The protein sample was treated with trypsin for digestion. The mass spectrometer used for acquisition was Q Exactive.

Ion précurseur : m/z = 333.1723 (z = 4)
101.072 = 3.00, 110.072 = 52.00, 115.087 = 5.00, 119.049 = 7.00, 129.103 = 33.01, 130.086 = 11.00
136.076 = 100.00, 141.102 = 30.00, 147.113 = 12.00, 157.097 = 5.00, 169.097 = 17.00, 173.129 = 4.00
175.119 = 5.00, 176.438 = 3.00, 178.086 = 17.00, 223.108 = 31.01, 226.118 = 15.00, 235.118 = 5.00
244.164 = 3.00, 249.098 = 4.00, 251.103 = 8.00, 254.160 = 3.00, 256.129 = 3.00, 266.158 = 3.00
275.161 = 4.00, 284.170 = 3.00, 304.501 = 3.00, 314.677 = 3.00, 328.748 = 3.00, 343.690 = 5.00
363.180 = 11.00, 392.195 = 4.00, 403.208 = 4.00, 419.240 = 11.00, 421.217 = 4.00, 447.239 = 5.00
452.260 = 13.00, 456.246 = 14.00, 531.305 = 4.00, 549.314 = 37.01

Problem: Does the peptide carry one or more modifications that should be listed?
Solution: No modification to report.

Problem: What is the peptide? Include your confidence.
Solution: YSPAPQHPPAHK - very strong

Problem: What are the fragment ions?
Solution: y1 (147.113); y2 (284.170); y4 (452.260); y5 (549.314); y5(2+) (275.161); y6(2+) (343.690); y8(2+) (456.246); y8(3+) (304.501); b2 (251.103); y1-H2O (129.103); y1-NH3 (130.086); a2 (223.108); int. PA-CO (141.102); int. PA (169.097); int. PQ (226.118); int. HP (235.118); int. SPA (256.129); int. PQH (363.180); int. HPPA (403.208); immonium Q (101.072); immonium H (110.072); immonium Y (136.076)

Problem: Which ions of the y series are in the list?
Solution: y1, y2, y4, y5, y6 and y8.

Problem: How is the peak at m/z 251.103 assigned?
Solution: Assignment for m/z 251.103: b2, i.e. the first 2 residues (YS), charge 1+.

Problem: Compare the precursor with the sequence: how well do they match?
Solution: Against the calculated m/z of 333.1729, the error is -1.9 ppm.

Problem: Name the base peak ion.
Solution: The peak at m/z 136.076 belongs to immonium Y, i.e. the immonium ion of tyrosine.